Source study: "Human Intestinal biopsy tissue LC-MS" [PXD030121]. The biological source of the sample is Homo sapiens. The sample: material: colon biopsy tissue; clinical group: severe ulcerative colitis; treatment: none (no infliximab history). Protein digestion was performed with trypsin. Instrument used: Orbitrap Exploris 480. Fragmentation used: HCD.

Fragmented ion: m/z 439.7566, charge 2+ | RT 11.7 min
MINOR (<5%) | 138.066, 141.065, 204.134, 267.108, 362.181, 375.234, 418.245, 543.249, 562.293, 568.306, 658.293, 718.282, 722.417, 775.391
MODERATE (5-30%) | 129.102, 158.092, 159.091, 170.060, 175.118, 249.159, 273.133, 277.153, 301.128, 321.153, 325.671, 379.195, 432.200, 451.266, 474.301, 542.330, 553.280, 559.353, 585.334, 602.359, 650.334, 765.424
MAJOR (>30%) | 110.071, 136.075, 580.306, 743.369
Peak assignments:
204.134,y2 +GK
375.234,y3 +K(carb)
474.301,y4 +V
602.359,y5 +Q
765.424,y6 +Y
277.153,b2 +LY
129.102,y1-H2O
585.334,y5-NH3
249.159,a2
562.293,int. YQVK(carb)
136.075,immonium Y
Likeliest peptide: LYQVK(carb)GK
Match confidence: 75%
Other contenders: none in contention